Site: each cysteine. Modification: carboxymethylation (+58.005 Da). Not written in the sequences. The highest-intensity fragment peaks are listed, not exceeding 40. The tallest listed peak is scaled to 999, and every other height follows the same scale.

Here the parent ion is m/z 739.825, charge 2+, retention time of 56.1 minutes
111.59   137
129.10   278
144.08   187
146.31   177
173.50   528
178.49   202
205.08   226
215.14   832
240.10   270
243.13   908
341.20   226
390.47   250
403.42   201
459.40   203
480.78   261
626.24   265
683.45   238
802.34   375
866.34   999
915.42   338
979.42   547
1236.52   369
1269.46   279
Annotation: 205.08 y_2+ +DA, 866.34 y_8+, 979.42 y_9+ +L, 1236.52 y_11+ +EQ, 243.13 b_2+ +LE, 802.34 y_8-CH4SO+, 915.42 y_9-CH4SO+, 215.14 a_2+
Assignment: LEEQLGRM(+15.99)EN(+0.98)GDA
Certainty: 75%
Runners-up: anything else, 25%
Measured neutral mass: 1477.635 Da

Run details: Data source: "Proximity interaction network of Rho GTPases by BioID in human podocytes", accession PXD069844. Species of origin: Homo sapiens. Recorded for this sample: material: immortalized podocytes, streptavidin pulldown; treatment: BioID bait Rac1; genotype: wild type. The protease here was trypsin. Analysis was carried out on Orbitrap Fusion.